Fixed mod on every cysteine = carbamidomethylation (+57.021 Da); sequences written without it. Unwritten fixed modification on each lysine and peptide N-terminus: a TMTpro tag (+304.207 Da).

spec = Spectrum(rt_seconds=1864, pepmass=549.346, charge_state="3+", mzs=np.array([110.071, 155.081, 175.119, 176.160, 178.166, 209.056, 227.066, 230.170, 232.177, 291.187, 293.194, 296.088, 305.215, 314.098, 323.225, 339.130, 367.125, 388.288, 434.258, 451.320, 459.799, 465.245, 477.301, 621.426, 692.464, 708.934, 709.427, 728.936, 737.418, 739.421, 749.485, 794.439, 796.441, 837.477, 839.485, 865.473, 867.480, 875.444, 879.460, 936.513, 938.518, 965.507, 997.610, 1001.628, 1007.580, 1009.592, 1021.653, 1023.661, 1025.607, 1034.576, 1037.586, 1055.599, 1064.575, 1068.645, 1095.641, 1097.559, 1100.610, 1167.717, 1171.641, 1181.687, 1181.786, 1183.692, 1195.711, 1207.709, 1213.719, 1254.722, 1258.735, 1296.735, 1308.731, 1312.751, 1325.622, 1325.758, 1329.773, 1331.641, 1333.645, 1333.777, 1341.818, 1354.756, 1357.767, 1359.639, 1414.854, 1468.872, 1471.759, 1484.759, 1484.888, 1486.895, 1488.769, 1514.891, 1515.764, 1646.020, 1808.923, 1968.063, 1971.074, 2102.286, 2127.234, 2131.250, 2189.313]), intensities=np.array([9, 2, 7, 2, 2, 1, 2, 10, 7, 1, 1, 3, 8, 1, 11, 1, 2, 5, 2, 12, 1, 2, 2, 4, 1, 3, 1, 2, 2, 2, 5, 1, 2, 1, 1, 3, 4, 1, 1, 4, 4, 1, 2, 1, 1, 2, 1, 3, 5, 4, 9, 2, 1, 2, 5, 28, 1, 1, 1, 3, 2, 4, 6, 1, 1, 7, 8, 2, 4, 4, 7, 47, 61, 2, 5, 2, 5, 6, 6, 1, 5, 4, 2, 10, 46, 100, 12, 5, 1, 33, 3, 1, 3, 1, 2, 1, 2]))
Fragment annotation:
451.320  y1 +K
621.426  y3 +AV
692.464  y4 +A
749.485  y5 +G
1181.786  y6 +K
465.245  b1 +C
1025.607  b4 +KGA
1195.711  b6 +AV
997.610  a4
1167.717  a6
1646.020  parent
305.215  tag ion
Best match: CKGAAVK, probability 0.90
PTMs: only the fixed ones | Molecular formula: C54[13C]21H131N13[15N]6O18S | Monoisotopic mass: 1645.0167 Da | Matched intensity: 13% | Backbone bonds with an ion: 5 of 6 | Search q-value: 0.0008

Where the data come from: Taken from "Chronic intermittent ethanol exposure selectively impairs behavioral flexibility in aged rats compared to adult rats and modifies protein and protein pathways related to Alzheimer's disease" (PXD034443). Sample: Rattus norvegicus. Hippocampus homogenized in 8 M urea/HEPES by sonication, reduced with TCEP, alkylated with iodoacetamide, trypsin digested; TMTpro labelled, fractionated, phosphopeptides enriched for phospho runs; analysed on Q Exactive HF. The proteins were cleaved with trypsin. MS/MS acquired on Q Exactive HF.